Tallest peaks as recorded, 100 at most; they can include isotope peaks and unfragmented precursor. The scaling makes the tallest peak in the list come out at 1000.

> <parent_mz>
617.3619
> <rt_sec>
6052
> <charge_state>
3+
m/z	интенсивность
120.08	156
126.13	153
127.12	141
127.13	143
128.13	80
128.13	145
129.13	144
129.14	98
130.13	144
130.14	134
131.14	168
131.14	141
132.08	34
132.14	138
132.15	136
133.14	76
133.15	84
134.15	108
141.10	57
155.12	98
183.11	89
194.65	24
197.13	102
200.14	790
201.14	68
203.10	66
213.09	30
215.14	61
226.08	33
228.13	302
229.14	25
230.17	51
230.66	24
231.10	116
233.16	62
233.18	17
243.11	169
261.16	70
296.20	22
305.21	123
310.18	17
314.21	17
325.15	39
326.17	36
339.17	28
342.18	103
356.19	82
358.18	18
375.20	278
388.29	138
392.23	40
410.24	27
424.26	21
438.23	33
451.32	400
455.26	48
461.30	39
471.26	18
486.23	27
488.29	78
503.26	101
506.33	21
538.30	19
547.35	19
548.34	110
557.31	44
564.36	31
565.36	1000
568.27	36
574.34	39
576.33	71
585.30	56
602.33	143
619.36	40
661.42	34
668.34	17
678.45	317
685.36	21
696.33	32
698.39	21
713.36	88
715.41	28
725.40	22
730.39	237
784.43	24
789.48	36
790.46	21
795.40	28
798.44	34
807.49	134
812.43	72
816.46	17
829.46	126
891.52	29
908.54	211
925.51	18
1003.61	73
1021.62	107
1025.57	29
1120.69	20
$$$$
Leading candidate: NIFLNQVLTEINK(tmtpro) (prob. 0.99)
Elemental formula: C78[13C]7H141N19[15N]2O24; Intensity explained: 86%; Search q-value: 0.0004; Protein match: Exocyst complex component 4 (Exoc4, Q62824); Position in protein: 535-547; Taxon: Rattus norvegicus; Measured neutral mass: 1849.064 Da; Order taken from the database: N1-I2
Assigned peaks:
120.08  F immonium
126.13  reporter
127.12  reporter
127.13  reporter
128.13  reporter
128.13  reporter
129.13  reporter
129.14  reporter
130.13  reporter
130.14  reporter
131.14  reporter
131.14  reporter
132.14  reporter
132.15  reporter
133.14  reporter
133.15  reporter
134.15  reporter
197.13  LT-H2O internal
200.14  a2+
201.14  a2+ isotope
203.10  TE-CO internal
213.09  TE-H2O internal
215.14  LT internal
228.13  b2+
229.14  b2+ isotope
231.10  TE internal
233.16  IF-CO internal
243.11  NQ internal
261.16  IF internal
296.20  VLT-H2O internal
305.21  cleaved tag
314.21  VLT internal
342.18  NQV internal
356.19  LNQ internal
358.18  b3-NH3+
375.20  b3+
451.32  y1+
455.26  LNQV internal
471.26  b4-NH3+
488.29  b4+
503.26  FLNQ internal
547.35  y2-H2O+
548.34  y2-NH3+
565.36  y2+
574.34  a5+
585.30  b5-NH3+
602.33  b5+
661.42  y3-NH3+
678.45  y3+
713.36  b6-NH3+
730.39  b6+
789.48  y4-H2O+
790.46  y4-NH3+
807.49  y4+
812.43  b7-NH3+
829.46  b7+
891.52  y5-NH3+
908.54  y5+
925.51  b8-NH3+
1003.61  y6-H2O+
1021.62  y6+
1025.57  b9-H2O+
1120.69  y7+

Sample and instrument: The biological material was derived from Rattus norvegicus. Recorded for this sample: material: hippocampus; time: young adult (8 weeks old at start); tmt mix: ethanol gavage and water gavage rats; fraction: 8. Enzymatic digestion was performed using trypsin. Acquisition instrument: Q Exactive HF.